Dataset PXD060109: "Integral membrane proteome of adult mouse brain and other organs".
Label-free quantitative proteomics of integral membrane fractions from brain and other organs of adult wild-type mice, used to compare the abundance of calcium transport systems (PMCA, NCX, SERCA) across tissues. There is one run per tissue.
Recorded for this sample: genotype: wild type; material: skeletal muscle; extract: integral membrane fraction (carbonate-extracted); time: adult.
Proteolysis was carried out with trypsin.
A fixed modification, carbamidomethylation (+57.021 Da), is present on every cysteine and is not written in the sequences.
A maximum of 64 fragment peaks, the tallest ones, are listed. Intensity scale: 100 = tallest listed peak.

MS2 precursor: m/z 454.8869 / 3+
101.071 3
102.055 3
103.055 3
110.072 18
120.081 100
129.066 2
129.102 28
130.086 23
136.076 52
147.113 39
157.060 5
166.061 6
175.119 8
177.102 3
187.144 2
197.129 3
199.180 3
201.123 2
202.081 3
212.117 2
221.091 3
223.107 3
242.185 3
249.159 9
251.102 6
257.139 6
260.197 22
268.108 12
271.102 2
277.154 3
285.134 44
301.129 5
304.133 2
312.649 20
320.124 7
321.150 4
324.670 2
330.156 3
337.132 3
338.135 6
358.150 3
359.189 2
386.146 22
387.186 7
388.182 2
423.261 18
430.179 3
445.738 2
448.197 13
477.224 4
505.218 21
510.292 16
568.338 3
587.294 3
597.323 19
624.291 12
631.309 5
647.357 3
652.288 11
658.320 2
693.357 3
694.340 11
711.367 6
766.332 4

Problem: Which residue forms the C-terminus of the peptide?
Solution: K (lysine).

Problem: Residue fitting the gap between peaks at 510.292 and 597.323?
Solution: Measured gap 87.031 versus residue mass 87.032: a match to serine (S).

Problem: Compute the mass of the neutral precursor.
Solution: 1361.639 Da, the result of (m/z minus 1.00728) times 3.

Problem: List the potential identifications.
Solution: FHYGFNSSYLK
Est. probability: 0.99
Alternative assignments: none

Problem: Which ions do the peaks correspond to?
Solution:
immonium H 110.072
immonium F 120.081
y1-H2O 129.102
y1-NH3 130.086
immonium Y 136.076
y1 147.113
NS internal 202.081
YG internal 221.091
SY-CO internal 223.107
y2-H2O 242.185
YL-CO internal 249.159
SY internal 251.102
a2 257.139
y2 260.197
YL internal 277.154
b2 285.134
HY internal 301.129
SSY-H2O internal 320.124
SSY internal 338.135
HYG internal 358.150
y3 423.261
b3 448.197
a4 477.224
b4 505.218
y4 510.292
y5 597.323
a5 624.291
b5 652.288
y6-H2O 693.357
y6-NH3 694.340
y6 711.367
b6 766.332

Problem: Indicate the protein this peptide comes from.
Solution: Epoxide hydrolase 1 (Ephx1, Q9D379), residues 81 to 91.

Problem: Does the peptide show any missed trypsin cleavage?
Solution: None present.